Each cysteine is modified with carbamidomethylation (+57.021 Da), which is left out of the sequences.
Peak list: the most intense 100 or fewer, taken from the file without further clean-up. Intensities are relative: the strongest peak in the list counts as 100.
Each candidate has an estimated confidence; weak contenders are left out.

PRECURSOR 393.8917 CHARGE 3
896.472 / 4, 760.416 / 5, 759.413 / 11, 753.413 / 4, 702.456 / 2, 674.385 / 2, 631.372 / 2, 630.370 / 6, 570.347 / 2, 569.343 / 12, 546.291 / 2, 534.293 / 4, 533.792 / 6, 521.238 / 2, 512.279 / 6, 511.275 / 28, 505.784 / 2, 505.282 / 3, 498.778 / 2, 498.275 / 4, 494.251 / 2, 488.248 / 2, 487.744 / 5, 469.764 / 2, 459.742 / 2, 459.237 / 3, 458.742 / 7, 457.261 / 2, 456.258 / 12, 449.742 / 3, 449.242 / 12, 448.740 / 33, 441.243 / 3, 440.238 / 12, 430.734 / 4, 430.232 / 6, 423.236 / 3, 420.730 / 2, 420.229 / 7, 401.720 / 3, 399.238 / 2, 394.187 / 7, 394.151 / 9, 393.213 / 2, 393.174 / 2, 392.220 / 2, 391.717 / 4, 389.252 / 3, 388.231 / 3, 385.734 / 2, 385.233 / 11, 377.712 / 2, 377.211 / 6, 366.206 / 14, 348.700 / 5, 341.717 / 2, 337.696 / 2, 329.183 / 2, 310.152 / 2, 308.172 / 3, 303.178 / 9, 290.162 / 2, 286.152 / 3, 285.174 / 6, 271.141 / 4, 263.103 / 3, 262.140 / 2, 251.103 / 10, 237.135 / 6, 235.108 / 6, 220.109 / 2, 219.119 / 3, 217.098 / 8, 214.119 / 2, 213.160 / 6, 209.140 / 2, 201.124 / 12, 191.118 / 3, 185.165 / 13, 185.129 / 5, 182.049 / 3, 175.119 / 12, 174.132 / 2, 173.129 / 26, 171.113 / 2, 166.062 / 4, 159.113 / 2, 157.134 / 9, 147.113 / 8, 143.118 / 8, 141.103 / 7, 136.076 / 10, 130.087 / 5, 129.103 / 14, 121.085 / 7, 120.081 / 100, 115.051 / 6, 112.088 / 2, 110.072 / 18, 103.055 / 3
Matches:
1. LAVHEK[GG]NVR: 0.99
Calculated monoisotopic mass: 1178.6520 Da
Bond coverage: 7 of 8
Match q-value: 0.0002
From protein: Autophagy-related protein 13 (ATG13, O75143)
Protein's organism: Homo sapiens
Neutral mass: 1178.653 Da
Order taken from the database: N7-V8
Explained peaks: y1 = 175.12 | y3 = 388.23 | y4 = 630.37 | y5 = 759.41 | y6 = 896.47 | y6^2 = 448.74 | y7^2 = 498.28 | y8^2 = 533.79 | b2 = 185.13 | a2 = 157.13 | imm(H) = 110.07 | imm(R-NH3) = 112.09 | y6^2 isotope = 449.24 | y6^2 2nd isotope = 449.74 | y7^2 isotope = 498.78 | y8^2 isotope = 534.29 | y4 isotope = 631.37 | y5 isotope = 760.42

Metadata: The biological source of the sample is Homo sapiens. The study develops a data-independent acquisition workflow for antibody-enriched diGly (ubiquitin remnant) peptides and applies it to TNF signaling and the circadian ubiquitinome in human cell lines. The sample: strain: U2OS; material: cells; treatment: MG132 (proteasome inhibitor); dose: 10 µM; time: 4 h; medium: DMEM with 10% fetal bovine serum; extract: diGly (K-ε-GG) antibody enrichment; fraction: pool P1. Digest: trypsin. Instrument and fragmentation method: Q Exactive, HCD.